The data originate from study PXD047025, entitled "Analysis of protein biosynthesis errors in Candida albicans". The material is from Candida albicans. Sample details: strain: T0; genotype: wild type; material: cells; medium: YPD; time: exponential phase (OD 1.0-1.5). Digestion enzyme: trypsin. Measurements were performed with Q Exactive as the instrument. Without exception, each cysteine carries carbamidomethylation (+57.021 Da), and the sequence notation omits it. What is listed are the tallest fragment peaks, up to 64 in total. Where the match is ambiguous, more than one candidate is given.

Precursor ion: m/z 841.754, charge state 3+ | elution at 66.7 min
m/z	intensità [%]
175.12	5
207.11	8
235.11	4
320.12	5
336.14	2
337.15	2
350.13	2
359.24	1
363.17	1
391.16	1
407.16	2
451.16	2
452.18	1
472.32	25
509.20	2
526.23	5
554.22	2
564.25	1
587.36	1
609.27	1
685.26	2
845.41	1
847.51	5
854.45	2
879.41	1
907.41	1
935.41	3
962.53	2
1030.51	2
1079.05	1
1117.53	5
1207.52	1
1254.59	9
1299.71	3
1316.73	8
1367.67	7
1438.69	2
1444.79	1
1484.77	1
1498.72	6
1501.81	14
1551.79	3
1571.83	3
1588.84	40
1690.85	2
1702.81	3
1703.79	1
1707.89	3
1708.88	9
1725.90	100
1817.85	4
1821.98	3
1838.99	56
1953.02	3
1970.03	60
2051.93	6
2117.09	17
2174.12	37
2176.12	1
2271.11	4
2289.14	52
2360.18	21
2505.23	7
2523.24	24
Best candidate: YADGFMIHSGQPTRDFIDIAIR [99%]
Modified residues: none; Chemical formula: C113H171N31O33S; Matched intensity: 89%; Bonds covered: 17 of 21; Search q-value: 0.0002; Source protein: Small ribosomal subunit protein uS3 (RPS3, A0A1D8PSV5); Taxon: Candida albicans; Order taken from the database: P12-R14, F16-I17, A20-I21
Fragment ions:
* 175.12 = y1 +R
* 359.24 = y3 +AI
* 472.32 = y4 +I
* 587.36 = y5 +D
* 847.51 = y7 +FI
* 962.53 = y8 +D
* 1316.73 = y11 +PTR
* 1444.79 = y12 +Q
* 1501.81 = y13 +G
* 1588.84 = y14 +S
* 1725.90 = y15 +H
* 1838.99 = y16 +I
* 1970.03 = y17 +M
* 2117.09 = y18 +F
* 2174.12 = y19 +G
* 2289.14 = y20 +D
* 2360.18 = y21 +A
* 235.11 = b2 +YA
* 350.13 = b3 +D
* 407.16 = b4 +G
* 554.22 = b5 +F
* 685.26 = b6 +M
* 935.41 = b8 +IH
* 1207.52 = b11 +SGQ
* 2051.93 = b18
* 1299.71 = y11-NH3
* 1484.77 = y13-NH3
* 1571.83 = y14-NH3
* 1707.89 = y15-H2O
* 1708.88 = y15-NH3
* 854.45 = y15-H2O^2
* 1953.02 = y17-NH3
* 1079.05 = y19-NH3^2
* 207.11 = a2
* 526.23 = a5
* 907.41 = a8
* 2523.24 = precursor
* 320.12 = internal DGF
* 336.14 = internal GFM
* 391.16 = internal ADGF
* 451.16 = internal DGFM